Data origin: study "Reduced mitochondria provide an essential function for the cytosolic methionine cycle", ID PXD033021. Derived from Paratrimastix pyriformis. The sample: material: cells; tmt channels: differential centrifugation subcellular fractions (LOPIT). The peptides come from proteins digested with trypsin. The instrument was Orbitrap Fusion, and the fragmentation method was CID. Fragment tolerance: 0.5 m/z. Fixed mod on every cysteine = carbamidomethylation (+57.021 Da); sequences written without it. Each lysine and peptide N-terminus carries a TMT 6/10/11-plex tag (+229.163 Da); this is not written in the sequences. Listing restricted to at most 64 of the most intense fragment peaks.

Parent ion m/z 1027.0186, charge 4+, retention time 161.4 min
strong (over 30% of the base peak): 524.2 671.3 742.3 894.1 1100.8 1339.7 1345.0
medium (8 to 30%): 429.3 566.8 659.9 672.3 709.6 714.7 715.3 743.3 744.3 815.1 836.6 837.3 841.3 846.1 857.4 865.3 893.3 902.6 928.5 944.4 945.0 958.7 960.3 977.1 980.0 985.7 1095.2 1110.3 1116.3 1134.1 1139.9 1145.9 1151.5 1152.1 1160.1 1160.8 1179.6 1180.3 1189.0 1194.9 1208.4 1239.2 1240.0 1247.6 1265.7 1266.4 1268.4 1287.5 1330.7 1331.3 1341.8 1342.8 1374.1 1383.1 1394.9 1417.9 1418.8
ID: ATQTLLQFDAVDGTLIETATGTAESPQSTSVAFGYER
Assignment confidence: 0.99
Chemical formula: C176[13C]4H283N44[15N]O64
Share of listed intensity explained: 56%
Bonds covered: 20 of 36
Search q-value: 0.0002
Organism: Paratrimastix pyriformis
Observed mass: 4104.045 Da
Interpreted peaks: [(524.2, "y4"), (671.3, "y5"), (742.3, "y6"), (841.3, "y7"), (928.5, "y8"), (1116.3, "y10"), (1341.8, "y12"), (815.1, "y15^2+"), (894.1, "y17^2+"), (944.4, "y18^2+"), (980.0, "y19^2+"), (1095.2, "y21^2+"), (1208.4, "y23^2+"), (1287.5, "y25^2+"), (1345.0, "y26^2+"), (744.3, "b5"), (857.4, "b6"), (985.7, "b7"), (1247.6, "b9"), (1417.9, "b11"), (1160.1, "b20^2+"), (1189.0, "b21^2+"), (1239.2, "b22^2+"), (1100.8, "b19-H2O^2+"), (1151.5, "y22^2+ or b20-H2O^2+"), (672.3, "y5 M+1"), (743.3, "y6 M+1"), (1342.8, "y12 M+1"), (1418.8, "b11 M+1")]